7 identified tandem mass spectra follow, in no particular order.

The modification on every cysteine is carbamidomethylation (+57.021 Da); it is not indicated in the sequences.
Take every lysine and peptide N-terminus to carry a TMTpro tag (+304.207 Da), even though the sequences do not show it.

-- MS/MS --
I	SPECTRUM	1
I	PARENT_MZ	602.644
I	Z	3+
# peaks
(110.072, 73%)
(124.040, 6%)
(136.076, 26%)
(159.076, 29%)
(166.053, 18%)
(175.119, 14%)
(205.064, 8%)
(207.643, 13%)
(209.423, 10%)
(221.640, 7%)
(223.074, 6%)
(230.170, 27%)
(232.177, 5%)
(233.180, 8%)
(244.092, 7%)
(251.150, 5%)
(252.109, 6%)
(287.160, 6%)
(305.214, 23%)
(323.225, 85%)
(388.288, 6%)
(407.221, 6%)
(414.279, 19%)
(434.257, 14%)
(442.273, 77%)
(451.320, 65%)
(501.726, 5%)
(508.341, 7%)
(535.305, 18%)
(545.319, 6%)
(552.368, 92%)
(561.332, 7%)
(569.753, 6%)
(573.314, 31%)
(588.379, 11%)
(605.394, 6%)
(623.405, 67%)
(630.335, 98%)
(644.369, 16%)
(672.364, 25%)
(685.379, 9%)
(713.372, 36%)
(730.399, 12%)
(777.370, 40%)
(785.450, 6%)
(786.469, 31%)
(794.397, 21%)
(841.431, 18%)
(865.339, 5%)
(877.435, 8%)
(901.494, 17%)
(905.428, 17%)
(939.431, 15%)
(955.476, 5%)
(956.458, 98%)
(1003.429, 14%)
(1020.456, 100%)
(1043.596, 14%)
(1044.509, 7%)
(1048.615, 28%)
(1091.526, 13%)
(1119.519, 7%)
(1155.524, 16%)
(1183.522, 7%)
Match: HMGM[+15.9949]QDYATK, high
Chemical formula: C65[13C]14H126N16[15N]4O23S2
Cleavages seen: 9 of 9
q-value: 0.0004
Peak labels:
| m/z | ion |
|---|---|
| 451.320 | y1 |
| 552.368 | y2 |
| 623.405 | y3 |
| 786.469 | y4 |
| 901.494 | y5 |
| 442.273 | b1 |
| 221.640 | b1++ |
| 573.314 | b2 |
| 287.160 | b2++ |
| 630.335 | b3 |
| 777.370 | b4 |
| 905.428 | b5 |
| 1020.456 | b6 |
| 1183.522 | b7 |
| 605.394 | y3-H2O |
| 713.372 | b4-CH4SO |
| 841.431 | b5-CH4SO |
| 956.458 | b6-CH4SO |
| 1003.429 | b6-NH3 |
| 501.726 | b6-H2O++ |
| 1119.519 | b7-CH4SO |
| 414.279 | a1 |
| 545.319 | a2 |
| 877.435 | a5 |
| 1155.524 | a7 |
| 205.064 | GM[+15.9949] internal |
| 244.092 | QD internal |
| 110.072 | imm(H) |
| 136.076 | imm(Y) |
| 305.214 | whole tag |

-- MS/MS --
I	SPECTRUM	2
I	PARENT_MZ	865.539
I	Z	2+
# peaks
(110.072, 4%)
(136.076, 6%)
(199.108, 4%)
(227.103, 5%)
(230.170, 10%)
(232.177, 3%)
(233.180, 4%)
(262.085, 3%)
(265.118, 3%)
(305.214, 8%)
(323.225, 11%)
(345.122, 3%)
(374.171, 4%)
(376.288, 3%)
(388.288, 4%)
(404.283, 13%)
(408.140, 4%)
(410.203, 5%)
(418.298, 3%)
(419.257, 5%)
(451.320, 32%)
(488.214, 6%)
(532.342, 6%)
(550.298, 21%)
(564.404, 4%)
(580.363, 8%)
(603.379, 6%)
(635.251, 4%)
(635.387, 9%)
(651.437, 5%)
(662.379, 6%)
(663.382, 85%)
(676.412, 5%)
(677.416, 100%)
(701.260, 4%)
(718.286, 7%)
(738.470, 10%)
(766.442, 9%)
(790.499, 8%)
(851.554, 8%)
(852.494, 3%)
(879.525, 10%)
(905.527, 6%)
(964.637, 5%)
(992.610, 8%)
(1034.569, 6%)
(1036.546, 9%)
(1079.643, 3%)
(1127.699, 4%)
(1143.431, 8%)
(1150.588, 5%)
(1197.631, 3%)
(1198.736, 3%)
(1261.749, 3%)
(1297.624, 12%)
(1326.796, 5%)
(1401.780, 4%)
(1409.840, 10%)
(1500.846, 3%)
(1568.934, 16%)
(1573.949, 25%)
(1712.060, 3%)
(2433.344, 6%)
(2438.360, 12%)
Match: VQAYIISSLK, high
Chemical formula: C68[13C]14H138N14[15N]4O21
Cleavages seen: 9 of 9
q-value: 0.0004
Peak labels:
| m/z | ion |
|---|---|
| 451.320 | y1 |
| 564.404 | y2 |
| 651.437 | y3 |
| 738.470 | y4 |
| 851.554 | y5 |
| 964.637 | y6 |
| 1127.699 | y7 |
| 1198.736 | y8 |
| 1326.796 | y9 |
| 404.283 | b1 |
| 532.342 | b2 |
| 603.379 | b3 |
| 766.442 | b4 |
| 879.525 | b5 |
| 992.610 | b6 |
| 1079.643 | b7 |
| 1261.749 | b9-H2O |
| 376.288 | a1 |
| 136.076 | imm(Y) |
| 305.214 | whole tag |

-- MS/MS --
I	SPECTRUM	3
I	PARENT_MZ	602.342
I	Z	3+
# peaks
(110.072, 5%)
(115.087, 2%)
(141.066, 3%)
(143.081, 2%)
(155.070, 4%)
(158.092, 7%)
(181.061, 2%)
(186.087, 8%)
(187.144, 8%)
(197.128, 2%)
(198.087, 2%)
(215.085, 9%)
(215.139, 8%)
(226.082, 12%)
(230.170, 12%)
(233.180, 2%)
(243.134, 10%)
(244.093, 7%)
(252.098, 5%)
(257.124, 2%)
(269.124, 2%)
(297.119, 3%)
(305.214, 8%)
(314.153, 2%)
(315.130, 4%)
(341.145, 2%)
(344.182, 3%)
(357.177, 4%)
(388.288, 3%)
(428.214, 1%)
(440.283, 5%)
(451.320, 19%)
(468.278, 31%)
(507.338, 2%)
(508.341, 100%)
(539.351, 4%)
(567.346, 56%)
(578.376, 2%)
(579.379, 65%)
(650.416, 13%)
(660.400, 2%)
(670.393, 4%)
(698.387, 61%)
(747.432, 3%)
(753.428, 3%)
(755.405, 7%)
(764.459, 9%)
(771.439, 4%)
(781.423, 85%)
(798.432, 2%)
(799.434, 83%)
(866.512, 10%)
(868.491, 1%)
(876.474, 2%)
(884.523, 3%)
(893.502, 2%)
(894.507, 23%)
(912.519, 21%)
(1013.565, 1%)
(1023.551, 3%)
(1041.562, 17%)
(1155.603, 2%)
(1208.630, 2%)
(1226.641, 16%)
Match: YVMTLENAAGK, high
Chemical formula: C68[13C]14H135N15[15N]4O23S
Cleavages seen: 10 of 10
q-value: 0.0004
Peak labels:
| m/z | ion |
|---|---|
| 451.320 | y1 |
| 508.341 | y2 |
| 579.379 | y3 |
| 650.416 | y4 |
| 764.459 | y5 |
| 893.502 | y6 |
| 468.278 | b1 |
| 567.346 | b2 |
| 698.387 | b3 |
| 799.434 | b4 |
| 912.519 | b5 |
| 1041.562 | b6 |
| 1155.603 | b7 |
| 1226.641 | b8 |
| 747.432 | y5-NH3 |
| 876.474 | y6-NH3 |
| 781.423 | b4-H2O |
| 894.507 | b5-H2O |
| 1023.551 | b6-H2O |
| 1208.630 | b8-H2O |
| 440.283 | a1 |
| 539.351 | a2 |
| 670.393 | a3 |
| 771.439 | a4 |
| 884.523 | a5 |
| 1013.565 | a6 |
| 115.087 | AA-CO internal |
| 143.081 | AA internal |
| 158.092 | NA-CO internal |
| 186.087 | NA internal |
| 187.144 | TL-CO internal |
| 197.128 | TL-H2O internal |
| 215.139 | TL internal |
| 226.082 | EN-H2O internal |
| 243.134 | LE internal |
| 244.093 | EN internal |
| 257.124 | NAA internal |
| 297.119 | ENA-H2O internal |
| 315.130 | ENA internal |
| 344.182 | TLE internal |
| 357.177 | LEN internal |
| 428.214 | LENA internal |
| 305.214 | whole tag |

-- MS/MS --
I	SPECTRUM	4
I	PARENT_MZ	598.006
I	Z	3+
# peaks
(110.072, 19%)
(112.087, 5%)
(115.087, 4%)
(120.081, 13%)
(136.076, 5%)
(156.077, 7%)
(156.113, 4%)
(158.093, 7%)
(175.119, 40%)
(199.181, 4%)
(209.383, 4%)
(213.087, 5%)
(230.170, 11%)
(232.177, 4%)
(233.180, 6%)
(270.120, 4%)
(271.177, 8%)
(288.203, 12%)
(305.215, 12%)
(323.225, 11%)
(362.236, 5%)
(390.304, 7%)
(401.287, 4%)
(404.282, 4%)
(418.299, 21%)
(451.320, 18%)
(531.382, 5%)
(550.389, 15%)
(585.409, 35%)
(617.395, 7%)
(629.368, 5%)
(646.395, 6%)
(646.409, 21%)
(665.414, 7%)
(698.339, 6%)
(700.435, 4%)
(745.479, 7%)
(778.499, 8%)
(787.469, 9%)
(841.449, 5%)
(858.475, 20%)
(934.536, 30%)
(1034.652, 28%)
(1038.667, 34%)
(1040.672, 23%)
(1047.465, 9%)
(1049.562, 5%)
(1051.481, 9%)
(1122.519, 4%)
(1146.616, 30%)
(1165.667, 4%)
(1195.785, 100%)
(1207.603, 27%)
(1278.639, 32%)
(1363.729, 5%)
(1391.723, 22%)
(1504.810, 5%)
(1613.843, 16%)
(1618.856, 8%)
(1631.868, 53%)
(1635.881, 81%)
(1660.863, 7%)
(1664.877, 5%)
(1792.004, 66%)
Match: GQRPDFSDAIILR, high
Chemical formula: C73[13C]7H131N21[15N]2O23
Cleavages seen: 11 of 12
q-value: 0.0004
Peak labels:
| m/z | ion |
|---|---|
| 175.119 | y1 |
| 288.203 | y2 |
| 401.287 | y3 |
| 585.409 | y5 |
| 700.435 | y6 |
| 787.469 | y7 |
| 934.536 | y8 |
| 1049.562 | y9 |
| 1146.616 | y10 |
| 362.236 | b1 |
| 646.395 | b3 |
| 858.475 | b5 |
| 1207.603 | b8 |
| 1278.639 | b9 |
| 1391.723 | b10 |
| 1504.810 | b11 |
| 158.093 | y1-NH3 |
| 271.177 | y2-NH3 |
| 629.368 | b3-NH3 |
| 841.449 | b5-NH3 |
| 1363.729 | a10 |
| 1792.004 | precursor |
| 112.087 | imm(R-NH3) |
| 120.081 | imm(F) |
| 305.215 | whole tag |

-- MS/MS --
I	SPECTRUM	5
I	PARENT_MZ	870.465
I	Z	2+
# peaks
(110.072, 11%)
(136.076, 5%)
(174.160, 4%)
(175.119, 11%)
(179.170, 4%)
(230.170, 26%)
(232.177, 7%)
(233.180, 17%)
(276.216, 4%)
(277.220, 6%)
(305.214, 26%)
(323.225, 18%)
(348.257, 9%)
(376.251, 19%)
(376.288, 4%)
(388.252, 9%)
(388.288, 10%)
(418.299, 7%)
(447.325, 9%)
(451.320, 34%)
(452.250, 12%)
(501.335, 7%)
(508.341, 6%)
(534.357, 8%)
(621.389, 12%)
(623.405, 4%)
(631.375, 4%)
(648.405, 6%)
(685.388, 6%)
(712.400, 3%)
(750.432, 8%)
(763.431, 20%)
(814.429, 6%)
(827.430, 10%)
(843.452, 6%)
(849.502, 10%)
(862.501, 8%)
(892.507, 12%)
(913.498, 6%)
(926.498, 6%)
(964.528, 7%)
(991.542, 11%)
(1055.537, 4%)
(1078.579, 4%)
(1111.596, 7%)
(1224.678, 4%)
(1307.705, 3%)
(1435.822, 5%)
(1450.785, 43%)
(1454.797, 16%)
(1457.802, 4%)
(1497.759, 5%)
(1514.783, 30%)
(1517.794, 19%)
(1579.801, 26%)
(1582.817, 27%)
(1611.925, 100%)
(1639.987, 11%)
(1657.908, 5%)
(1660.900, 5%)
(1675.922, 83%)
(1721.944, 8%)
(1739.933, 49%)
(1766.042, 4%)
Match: M[+15.9949]IFDVESM[+15.9949]K, fairly high
Chemical formula: C64[13C]14H128N12[15N]4O23S2
Cleavages seen: 6 of 8
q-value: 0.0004
Peak labels:
| m/z | ion |
|---|---|
| 451.320 | y1 |
| 685.388 | y3 |
| 814.429 | y4 |
| 913.498 | y5 |
| 452.250 | b1 |
| 712.400 | b3 |
| 827.430 | b4 |
| 926.498 | b5 |
| 1055.537 | b6 |
| 534.357 | y2-CH4SO |
| 621.389 | y3-CH4SO |
| 750.432 | y4-CH4SO |
| 849.502 | y5-CH4SO |
| 964.528 | y6-CH4SO |
| 1111.596 | y7-CH4SO |
| 1224.678 | y8-CH4SO |
| 501.335 | b2-CH4SO |
| 648.405 | b3-CH4SO |
| 763.431 | b4-CH4SO |
| 862.501 | b5-CH4SO |
| 991.542 | b6-CH4SO |
| 1078.579 | b7-CH4SO |
| 305.214 | whole tag |

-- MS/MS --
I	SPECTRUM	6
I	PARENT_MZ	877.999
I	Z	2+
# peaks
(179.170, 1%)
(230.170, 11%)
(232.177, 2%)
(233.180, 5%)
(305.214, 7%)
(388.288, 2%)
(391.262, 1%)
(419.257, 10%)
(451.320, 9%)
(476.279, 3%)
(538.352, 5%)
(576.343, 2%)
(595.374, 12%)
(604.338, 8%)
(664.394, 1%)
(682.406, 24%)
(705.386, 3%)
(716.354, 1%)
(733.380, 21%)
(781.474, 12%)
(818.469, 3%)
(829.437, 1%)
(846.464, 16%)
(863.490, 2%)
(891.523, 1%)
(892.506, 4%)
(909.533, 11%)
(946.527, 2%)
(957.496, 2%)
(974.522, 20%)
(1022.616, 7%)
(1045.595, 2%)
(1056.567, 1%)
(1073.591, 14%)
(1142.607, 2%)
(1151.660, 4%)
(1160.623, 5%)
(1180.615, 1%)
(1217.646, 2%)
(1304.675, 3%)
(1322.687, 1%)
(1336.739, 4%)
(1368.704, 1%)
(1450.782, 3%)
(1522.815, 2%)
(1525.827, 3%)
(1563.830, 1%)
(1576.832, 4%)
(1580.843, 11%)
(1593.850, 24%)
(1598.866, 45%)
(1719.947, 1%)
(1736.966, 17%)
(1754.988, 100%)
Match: NGQEIQVSGSK, high
Chemical formula: C62[13C]14H129N17[15N]4O25
Cleavages seen: 10 of 10
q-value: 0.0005
Peak labels:
| m/z | ion |
|---|---|
| 451.320 | y1 |
| 538.352 | y2 |
| 595.374 | y3 |
| 682.406 | y4 |
| 781.474 | y5 |
| 909.533 | y6 |
| 1022.616 | y7 |
| 1151.660 | y8 |
| 1336.739 | y10 |
| 419.257 | b1 |
| 476.279 | b2 |
| 604.338 | b3 |
| 733.380 | b4 |
| 846.464 | b5 |
| 974.522 | b6 |
| 1073.591 | b7 |
| 1160.623 | b8 |
| 1217.646 | b9 |
| 1304.675 | b10 |
| 664.394 | y4-H2O |
| 891.523 | y6-H2O |
| 892.506 | y6-NH3 |
| 716.354 | b4-NH3 |
| 829.437 | b5-NH3 |
| 957.496 | b6-NH3 |
| 1056.567 | b7-NH3 |
| 1142.607 | b8-H2O |
| 391.262 | a1 |
| 705.386 | a4 |
| 818.469 | a5 |
| 946.527 | a6 |
| 1045.595 | a7 |
| 1754.988 | precursor |
| 305.214 | whole tag |

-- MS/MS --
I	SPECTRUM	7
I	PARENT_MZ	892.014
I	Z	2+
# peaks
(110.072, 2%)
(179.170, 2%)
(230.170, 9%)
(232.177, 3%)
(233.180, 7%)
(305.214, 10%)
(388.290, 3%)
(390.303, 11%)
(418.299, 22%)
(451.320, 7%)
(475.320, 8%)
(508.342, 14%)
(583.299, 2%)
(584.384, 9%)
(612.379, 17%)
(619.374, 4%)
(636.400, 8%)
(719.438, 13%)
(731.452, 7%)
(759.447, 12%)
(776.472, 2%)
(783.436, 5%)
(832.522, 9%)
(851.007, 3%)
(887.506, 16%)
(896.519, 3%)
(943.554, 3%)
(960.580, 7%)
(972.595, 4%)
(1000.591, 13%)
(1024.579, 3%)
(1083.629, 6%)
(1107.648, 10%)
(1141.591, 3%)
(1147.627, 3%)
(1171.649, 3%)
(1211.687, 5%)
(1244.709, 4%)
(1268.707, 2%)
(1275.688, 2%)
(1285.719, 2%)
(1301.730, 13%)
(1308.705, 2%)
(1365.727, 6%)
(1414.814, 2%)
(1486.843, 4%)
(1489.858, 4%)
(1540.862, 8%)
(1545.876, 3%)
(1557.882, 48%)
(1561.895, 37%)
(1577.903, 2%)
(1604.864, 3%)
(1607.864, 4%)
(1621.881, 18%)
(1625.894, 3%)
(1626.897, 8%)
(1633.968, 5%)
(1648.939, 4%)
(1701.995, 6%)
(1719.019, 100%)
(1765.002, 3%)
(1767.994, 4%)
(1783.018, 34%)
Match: IGHFQLM[+15.9949]QGK, high
Chemical formula: C68[13C]14H133N17[15N]4O20S
Cleavages seen: 9 of 9
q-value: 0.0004
Peak labels:
| m/z | ion |
|---|---|
| 451.320 | y1 |
| 508.342 | y2 |
| 636.400 | y3 |
| 783.436 | y4 |
| 896.519 | y5 |
| 1024.579 | y6 |
| 1171.649 | y7 |
| 1308.705 | y8 |
| 1365.727 | y9 |
| 418.299 | b1 |
| 475.320 | b2 |
| 612.379 | b3 |
| 759.447 | b4 |
| 887.506 | b5 |
| 1000.591 | b6 |
| 1147.627 | b7 |
| 1275.688 | b8 |
| 619.374 | y3-NH3 |
| 719.438 | y4-CH4SO |
| 832.522 | y5-CH4SO |
| 960.580 | y6-CH4SO |
| 1107.648 | y7-CH4SO |
| 1244.709 | y8-CH4SO |
| 1301.730 | y9-CH4SO |
| 1083.629 | b7-CH4SO |
| 1211.687 | b8-CH4SO |
| 1268.707 | b9-CH4SO |
| 390.303 | a1 |
| 584.384 | a3 |
| 731.452 | a4 |
| 972.595 | a6 |
| 1783.018 | precursor |
| 110.072 | imm(H) |
| 305.214 | whole tag |

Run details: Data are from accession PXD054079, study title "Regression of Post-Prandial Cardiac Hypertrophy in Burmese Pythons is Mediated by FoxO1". Sample origin: Python bivittatus. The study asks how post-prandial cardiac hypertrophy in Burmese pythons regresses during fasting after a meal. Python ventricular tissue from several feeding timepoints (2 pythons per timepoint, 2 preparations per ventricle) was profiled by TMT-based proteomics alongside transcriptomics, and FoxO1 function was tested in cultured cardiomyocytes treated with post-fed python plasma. Protease: trypsin. Run on Q Exactive HF-X. Charge deconvolution was applied to those fragments whose charge was readable.